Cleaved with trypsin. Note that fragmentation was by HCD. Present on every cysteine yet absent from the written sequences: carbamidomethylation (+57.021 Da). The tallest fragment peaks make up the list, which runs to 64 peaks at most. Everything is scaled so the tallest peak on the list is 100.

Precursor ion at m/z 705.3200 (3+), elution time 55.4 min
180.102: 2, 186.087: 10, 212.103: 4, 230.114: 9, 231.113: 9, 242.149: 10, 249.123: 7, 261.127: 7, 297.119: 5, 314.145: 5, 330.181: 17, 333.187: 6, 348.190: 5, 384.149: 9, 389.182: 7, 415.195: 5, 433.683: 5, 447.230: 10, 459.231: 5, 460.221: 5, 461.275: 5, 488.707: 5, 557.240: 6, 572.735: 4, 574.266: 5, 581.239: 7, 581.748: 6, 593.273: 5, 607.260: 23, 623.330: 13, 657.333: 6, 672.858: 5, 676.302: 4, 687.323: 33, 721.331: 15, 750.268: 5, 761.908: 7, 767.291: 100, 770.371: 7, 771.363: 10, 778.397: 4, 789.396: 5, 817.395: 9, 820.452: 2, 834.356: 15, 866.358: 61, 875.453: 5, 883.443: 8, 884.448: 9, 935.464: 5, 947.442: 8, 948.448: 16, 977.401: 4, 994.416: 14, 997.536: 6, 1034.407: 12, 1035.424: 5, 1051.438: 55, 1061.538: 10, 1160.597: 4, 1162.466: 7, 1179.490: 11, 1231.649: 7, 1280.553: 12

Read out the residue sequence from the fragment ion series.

The precursor at m/z 705.3200 with charge 3+ has a neutral mass of 2112.938 Da.

y series from the C-terminal end, starting value H2O + H+ (19.018):
y? 333.187: +314.169 = possibly K + W
y? 447.230: +114.043 = N
y? 607.260: +160.030 = C(+57.02)
y? 767.291: +160.031 = C(+57.02)
y? 866.358: +99.067 = V
y? 994.416: +128.058 = Q
y? 1051.438: +57.022 = G
y? 1179.490: +128.052 = Q
y? 1280.553: +101.063 = T
From the last y ion to the whole peptide (MH+): 833.39 = an unread stretch

Starting from a proton (1.007), the b series reads from the N-terminus:
b? 242.149: +241.142 = possibly L/I + Q
b? 389.182: +147.033 = M(+15.99)
b? 460.221: +71.039 = A
b? 574.266: +114.045 = N
b? 721.331: +147.065 = F
b? 935.464: +214.133 = possibly L/I + T

Joining the ladders at b 721.331 and y 1280.553: 113.07 = L/I

Reading, N- to C-terminus: (241.142 Da)M[+15.9949]ANFLTQGQVCCN(314.169 Da) (unresolved stretches are given as masses). Mass does not tell L from I, so L stands for either.

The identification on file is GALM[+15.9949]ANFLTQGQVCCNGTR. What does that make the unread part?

GAL accounts for the 241.142 gap (calc. 241.143).
GTR accounts for the 314.169 gap (calc. 314.170).
Calculated mass 2112.950 Da; observed 2112.938 Da.

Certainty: high, 99%
Fragment annotation: 333.187 -> y3; 447.230 -> y4; 607.260 -> y5; 767.291 -> y6; 384.149 -> y6++; 866.358 -> y7; 433.683 -> y7++; 994.416 -> y8; 1051.438 -> y9; 1179.490 -> y10; 1280.553 -> y11; 242.149 -> b3; 389.182 -> b4; 460.221 -> b5; 574.266 -> b6; 721.331 -> b7; 935.464 -> b9; 750.268 -> y6-NH3; 488.707 -> y8-H2O++; 1034.407 -> y9-NH3; 1162.466 -> y10-NH3; 557.240 -> b6-NH3; 657.333 -> b7-CH4SO; 817.395 -> b8-NH3; 186.087 -> internal-AN; 212.103 -> internal-TQ-H2O; 230.114 -> internal-TQ; 261.127 -> internal-LM[+15.9949]; 314.145 -> internal-QGQ; 415.195 -> internal-TQGQ